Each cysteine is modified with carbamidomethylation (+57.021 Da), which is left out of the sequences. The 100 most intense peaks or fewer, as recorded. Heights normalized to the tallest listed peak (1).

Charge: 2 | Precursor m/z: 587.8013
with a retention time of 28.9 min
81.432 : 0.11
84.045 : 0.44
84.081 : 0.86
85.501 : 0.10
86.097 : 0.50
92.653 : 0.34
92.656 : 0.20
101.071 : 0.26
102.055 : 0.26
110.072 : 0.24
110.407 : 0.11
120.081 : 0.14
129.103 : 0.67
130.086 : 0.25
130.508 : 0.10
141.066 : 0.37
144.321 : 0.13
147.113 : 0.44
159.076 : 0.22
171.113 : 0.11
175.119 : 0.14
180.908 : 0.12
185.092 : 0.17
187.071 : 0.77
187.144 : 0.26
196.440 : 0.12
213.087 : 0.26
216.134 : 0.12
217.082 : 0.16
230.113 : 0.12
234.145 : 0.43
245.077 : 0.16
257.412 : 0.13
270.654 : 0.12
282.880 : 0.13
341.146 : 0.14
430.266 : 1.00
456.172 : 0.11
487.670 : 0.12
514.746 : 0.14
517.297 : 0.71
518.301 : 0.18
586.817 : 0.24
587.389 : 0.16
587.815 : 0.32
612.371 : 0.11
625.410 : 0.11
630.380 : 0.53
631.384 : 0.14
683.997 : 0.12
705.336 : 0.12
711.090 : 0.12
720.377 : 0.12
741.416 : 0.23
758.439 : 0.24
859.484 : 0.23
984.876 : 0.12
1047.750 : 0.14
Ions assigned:
84.045	E-18 immonium
84.081	K-17 immonium
86.097	L/I immonium
101.071	Q immonium
102.055	E immonium
129.103	y1-18
130.086	y1-17
147.113	y1
159.076	a2
185.092	int(SP)
187.071	b2
216.134	y2-18
217.082	int(DE-28)
230.113	int(TQ)
234.145	y2
245.077	int(DE)
430.266	y4
517.297	y5
518.301	y5 isotope
612.371	y6-18
630.380	y6
631.384	y6 isotope
741.416	y7-17
758.439	y7
859.484	y8
First choice: ADETQLSPVSK
P(correct): 99%
Precursor mass error: +0.3 ppm
Backbone bonds with an ion: 8 of 10
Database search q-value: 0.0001
Protein match: Plectin b (LOC115567390, A0A671WSJ2)
Position in protein: 612-622
Taxon: Sparus aurata
Measured neutral mass: 1173.588 Da

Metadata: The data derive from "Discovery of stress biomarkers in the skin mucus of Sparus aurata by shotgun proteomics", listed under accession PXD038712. Sample: Sparus aurata. The sample: material: skin mucus; treatment: hypoxia. enzyme=trypsin. Which instrument? Q Exactive.